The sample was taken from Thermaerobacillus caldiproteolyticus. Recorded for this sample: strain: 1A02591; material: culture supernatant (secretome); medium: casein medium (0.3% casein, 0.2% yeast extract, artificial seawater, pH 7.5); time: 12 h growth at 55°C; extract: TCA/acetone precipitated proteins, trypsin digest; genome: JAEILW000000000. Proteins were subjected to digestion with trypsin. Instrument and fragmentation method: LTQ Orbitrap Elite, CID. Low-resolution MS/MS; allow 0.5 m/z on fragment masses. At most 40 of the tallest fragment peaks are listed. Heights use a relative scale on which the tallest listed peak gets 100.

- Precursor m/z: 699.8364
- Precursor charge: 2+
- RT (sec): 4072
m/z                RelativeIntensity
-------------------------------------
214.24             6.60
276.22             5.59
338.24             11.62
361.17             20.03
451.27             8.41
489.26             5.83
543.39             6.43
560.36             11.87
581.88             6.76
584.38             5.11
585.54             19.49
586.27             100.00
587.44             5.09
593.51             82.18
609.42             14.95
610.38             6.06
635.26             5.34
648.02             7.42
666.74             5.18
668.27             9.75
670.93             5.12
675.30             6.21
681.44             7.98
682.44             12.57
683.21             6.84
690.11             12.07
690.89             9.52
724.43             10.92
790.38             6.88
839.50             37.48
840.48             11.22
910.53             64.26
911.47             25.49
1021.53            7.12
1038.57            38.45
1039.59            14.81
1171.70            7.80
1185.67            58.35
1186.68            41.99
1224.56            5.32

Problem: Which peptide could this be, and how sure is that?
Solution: NVFQADDGTLYR
ID confidence: 99%

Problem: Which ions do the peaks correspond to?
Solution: y2 338.24; y3 451.27; y5 609.42; y6 724.43; y7 839.50; y8 910.53; y9 1038.57; y10 1185.67; y10 2+ 593.51; b2 214.24; b3 361.17; b4 489.26; b5 560.36; b6 675.30; b7 790.38; b11 1224.56; y9-NH3 1021.53; y10-H2O 2+ 584.38; b5-NH3 543.39; y5 13C 610.38; y7 13C 840.48; y8 13C 911.47; y9 13C 1039.59; y10 13C 1186.68

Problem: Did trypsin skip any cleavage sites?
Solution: None.

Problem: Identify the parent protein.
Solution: Dihydropyrimidinase (HNR31_002871, A0A7V9Z8T4), residues 157 to 168.

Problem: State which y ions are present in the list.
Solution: y2, y3, y5, y6, y7, y8, y9 and y10.